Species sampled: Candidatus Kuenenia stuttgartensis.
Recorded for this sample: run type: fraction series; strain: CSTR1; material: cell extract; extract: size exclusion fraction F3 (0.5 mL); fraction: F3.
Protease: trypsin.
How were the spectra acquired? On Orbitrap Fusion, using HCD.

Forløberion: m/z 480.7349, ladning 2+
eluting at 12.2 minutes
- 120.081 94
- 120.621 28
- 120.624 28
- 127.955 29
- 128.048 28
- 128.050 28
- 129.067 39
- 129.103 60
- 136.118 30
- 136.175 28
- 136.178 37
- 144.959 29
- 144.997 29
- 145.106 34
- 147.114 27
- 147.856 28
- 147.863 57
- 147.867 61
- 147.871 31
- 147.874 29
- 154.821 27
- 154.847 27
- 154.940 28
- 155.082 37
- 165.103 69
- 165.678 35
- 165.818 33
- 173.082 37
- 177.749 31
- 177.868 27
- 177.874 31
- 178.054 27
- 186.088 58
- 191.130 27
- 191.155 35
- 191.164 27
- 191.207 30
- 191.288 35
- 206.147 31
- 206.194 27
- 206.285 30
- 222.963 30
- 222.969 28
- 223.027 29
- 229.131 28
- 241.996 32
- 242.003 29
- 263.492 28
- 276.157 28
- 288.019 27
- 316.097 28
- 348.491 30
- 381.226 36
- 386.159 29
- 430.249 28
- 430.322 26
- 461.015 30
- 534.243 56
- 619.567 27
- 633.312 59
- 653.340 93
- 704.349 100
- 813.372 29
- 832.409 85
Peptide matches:
#1 GAGAAVEEEK (confidence 99%)
Modifications: none | Chemical formula: C39H65N11O17 | Error: -0.8 ppm | From protein: Large ribosomal subunit protein bL12 (rplL, Q1Q129) | Protein positions: 60-69 | Measured neutral mass: 959.455 Da | Peptide ends: one end was not made by the enzyme
Annotated peaks:
147.114 → y1
276.157 → y2
534.243 → y4
633.312 → y5
704.349 → y6
832.409 → y8
129.067 → b2
186.088 → b3
129.103 → y1-H2O